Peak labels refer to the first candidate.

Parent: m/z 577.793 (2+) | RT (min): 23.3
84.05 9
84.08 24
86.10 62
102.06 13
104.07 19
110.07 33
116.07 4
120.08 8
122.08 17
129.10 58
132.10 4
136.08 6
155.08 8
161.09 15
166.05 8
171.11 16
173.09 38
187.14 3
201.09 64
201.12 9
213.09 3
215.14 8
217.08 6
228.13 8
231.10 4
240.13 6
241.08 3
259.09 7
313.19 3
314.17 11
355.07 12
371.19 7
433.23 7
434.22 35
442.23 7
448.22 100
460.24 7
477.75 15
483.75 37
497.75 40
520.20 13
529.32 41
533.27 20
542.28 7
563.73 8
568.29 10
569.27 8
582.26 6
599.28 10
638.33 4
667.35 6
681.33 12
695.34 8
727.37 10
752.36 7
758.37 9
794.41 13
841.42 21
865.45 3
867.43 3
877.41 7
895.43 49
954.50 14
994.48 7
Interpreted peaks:
y2 161.09
y6 599.28
y7 727.37
y8 841.42
y9 954.50
y9^2 477.75
y10^2 542.28
b2 201.09
b3 314.17
b7 758.37
b8 895.43
b8^2 448.22
b9 994.48
b9^2 497.75
b10^2 533.27
b8-H2O 877.41
a2 173.09
a8 867.43
prec-NH3^2 569.27
int(VA) 171.11
int(IN) 228.13
imm(E-H2O) 84.05
imm(K-NH3) 84.08
imm(L/I) 86.10
imm(E) 102.06
imm(H) 110.07
Top candidate: AEINKSDHVAA (confidence 99%)
Modified residues: none; Molecular formula: C48H79N15O18; Theoretical neutral mass: 1153.5728 Da; Intensity explained: 59%; Bonds covered: 9 of 10; From protein: Sacsin (SACS, Q9NZJ4); Taxon: Homo sapiens; Order not fixed by the main ion series: S6-D7

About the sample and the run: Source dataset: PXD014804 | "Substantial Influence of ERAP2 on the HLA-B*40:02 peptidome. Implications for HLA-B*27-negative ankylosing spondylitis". The sample was obtained from Homo sapiens. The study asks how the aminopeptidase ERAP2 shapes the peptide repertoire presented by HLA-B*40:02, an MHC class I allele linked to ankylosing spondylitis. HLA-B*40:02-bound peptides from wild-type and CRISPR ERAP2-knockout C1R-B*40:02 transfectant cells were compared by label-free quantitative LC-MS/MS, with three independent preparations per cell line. Sample conditions: strain: HMy2.C1R transfected with HLA-B*40:02; material: B lymphoblastoid cells; extract: HLA class I-bound peptides (W6/32 immunoaffinity, acid elution). Enzyme field: none; sample not digested. Instrument: Q Exactive, HCD.